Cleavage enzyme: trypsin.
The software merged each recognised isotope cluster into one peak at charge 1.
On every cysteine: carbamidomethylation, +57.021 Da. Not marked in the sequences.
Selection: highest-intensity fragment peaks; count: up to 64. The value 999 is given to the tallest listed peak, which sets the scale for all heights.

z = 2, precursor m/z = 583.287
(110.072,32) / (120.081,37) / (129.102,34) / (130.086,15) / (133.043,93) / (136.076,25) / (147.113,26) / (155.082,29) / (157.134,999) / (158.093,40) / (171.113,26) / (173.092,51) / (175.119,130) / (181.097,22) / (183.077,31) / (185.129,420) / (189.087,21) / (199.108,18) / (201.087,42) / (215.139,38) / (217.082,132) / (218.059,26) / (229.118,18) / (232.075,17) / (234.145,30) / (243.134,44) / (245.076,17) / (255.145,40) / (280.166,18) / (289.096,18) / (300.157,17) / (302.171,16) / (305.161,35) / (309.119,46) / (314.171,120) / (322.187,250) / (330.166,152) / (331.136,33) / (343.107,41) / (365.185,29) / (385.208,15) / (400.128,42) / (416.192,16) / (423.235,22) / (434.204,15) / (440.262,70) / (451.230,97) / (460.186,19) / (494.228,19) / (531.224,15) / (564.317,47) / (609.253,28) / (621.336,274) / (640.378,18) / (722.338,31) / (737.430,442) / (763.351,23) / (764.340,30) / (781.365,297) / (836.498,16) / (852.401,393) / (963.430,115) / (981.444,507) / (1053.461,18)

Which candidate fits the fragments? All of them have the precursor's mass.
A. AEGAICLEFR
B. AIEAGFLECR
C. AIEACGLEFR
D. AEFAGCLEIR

Candidate C.

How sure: confident, 99%
Peak labels:
120.081,imm(F)
133.043,imm(C(cam))
157.134,a2
158.093,y1-NH3
171.113,int GL
173.092,int EA-CO
175.119,y1
183.077,int EA-H2O
185.129,b2
201.087,int EA
215.139,int IE-CO
218.059,int CG
232.075,int AC
243.134,int IE
289.096,int ACG
300.157,int GLE
305.161,y2-NH3
314.171,b3
322.187,y2
385.208,b4
434.204,y3-NH3
451.230,y3
460.186,int CGLE
564.317,y4
621.336,y5
763.351,y6-H2O
764.340,y6-NH3
781.365,y6
852.401,y7
963.430,y8-H2O
981.444,y8